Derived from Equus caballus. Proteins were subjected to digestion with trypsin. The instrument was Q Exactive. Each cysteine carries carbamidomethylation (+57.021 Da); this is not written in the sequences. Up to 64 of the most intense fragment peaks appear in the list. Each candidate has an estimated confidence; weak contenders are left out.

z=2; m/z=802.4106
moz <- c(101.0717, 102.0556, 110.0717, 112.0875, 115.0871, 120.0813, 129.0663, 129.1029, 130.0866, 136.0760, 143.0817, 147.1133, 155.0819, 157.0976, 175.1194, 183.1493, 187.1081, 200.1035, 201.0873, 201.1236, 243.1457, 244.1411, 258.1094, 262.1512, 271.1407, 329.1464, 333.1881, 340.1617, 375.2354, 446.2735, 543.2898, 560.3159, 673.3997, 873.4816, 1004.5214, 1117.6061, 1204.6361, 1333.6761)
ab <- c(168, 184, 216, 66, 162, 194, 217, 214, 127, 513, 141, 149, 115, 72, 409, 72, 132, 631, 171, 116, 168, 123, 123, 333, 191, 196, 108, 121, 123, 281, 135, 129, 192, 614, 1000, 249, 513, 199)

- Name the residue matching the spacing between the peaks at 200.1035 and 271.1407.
  The gap amounts to 71.0372; the matching residue is alanine (A) at residue mass 71.0371.

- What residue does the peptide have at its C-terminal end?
  Arginine, i.e. R.

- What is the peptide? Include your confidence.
  AAGAESIMAEQVALSR
Confidence in the match: secure, 99%

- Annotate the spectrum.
  1004.5214 -> y9, 200.1035 -> b3, 873.4816 -> y8, 1204.6361 -> y11, 175.1194 -> y1, 262.1512 -> y2, 446.2735 -> y4, 1117.6061 -> y10, 129.0663 -> int. AG, 1333.6761 -> y12, 329.1464 -> int. AEQ, 673.3997 -> y6, 271.1407 -> b4, 102.0556 -> imm. E, 201.0873 -> int. AE, 243.1457 -> a4, 101.0717 -> imm. Q, 115.0871 -> a2, 143.0817 -> b2, 244.1411 -> y2-H2O, 375.2354 -> y3, 258.1094 -> int. EQ, 201.1236 -> int. SI, 112.0875 -> imm. R-NH3

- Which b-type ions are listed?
  b2, b3 and b4.

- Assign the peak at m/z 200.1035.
  Ion b3 is the peak at m/z 200.1035: the first 3 residues (AAG), charge 1+.

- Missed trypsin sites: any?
  Zero.